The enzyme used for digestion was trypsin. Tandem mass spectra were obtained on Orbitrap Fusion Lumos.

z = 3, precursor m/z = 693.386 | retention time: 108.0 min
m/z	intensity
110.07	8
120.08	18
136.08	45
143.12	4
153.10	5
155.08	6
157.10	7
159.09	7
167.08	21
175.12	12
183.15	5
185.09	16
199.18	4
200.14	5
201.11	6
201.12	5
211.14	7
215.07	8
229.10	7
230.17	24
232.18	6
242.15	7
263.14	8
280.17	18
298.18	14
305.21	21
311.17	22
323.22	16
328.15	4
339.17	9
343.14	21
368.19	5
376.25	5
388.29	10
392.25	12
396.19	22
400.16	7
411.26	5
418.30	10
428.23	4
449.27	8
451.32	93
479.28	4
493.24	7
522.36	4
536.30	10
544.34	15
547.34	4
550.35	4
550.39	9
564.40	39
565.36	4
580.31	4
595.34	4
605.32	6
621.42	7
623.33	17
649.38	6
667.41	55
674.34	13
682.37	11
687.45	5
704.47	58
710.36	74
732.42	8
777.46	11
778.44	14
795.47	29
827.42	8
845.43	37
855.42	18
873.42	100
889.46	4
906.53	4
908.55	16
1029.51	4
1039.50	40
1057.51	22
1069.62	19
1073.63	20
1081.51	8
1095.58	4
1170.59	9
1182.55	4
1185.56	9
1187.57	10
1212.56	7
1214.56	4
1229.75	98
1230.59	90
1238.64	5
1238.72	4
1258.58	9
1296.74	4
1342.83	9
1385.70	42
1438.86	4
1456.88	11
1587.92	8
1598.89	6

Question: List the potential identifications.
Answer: [TMTpro]-SSGSSYPSLLQCLK[TMTpro] (prob. 99%)

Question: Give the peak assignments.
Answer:
mz,ion
136.08,imm(Y)
280.17,internal-PSL-H2O
298.18,internal-PSL
305.21,cleaved tag
392.25,b1
411.26,internal-PSLL
451.32,y1
479.28,b2
536.30,b3
564.40,y2
595.34,a4
605.32,b4-H2O
623.33,b4
667.41,y3
682.37,a5
710.36,b5
777.46,y4-H2O
778.44,y4-NH3
795.47,y4
845.43,a6
855.42,b6-H2O
873.42,b6
908.55,y5
1029.51,a8
1039.50,b8-H2O
1057.51,b8
1170.59,b9

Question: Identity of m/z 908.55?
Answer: m/z 908.55 represents y5, namely the last 5 residues (LQCLK), charge 1+.